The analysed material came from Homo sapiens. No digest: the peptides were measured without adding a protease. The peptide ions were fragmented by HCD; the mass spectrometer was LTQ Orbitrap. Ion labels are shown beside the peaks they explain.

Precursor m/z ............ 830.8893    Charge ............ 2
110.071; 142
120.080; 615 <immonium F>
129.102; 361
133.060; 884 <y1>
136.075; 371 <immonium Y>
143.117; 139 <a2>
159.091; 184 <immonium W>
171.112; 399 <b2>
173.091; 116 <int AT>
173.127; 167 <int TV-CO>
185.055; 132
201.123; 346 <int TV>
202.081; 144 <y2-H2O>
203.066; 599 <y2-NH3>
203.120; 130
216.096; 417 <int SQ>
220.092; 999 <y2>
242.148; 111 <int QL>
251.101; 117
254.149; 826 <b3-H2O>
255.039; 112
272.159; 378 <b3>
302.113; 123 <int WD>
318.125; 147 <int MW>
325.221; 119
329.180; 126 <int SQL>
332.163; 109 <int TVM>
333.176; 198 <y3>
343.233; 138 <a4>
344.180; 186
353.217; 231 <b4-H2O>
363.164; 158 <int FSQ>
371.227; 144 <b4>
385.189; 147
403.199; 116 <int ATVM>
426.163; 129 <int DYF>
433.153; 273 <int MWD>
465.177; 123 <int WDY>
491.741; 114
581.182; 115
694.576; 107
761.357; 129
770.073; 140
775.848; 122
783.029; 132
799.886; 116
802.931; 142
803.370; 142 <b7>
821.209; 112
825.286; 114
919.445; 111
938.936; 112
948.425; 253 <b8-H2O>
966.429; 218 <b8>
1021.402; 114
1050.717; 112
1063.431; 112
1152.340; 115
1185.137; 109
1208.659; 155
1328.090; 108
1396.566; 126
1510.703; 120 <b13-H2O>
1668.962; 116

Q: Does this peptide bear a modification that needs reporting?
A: No, none.

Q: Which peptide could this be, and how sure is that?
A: VATVMWDYFSQLSN
Confidence in the match: very strong

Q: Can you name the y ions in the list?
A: y1, y2 and y3.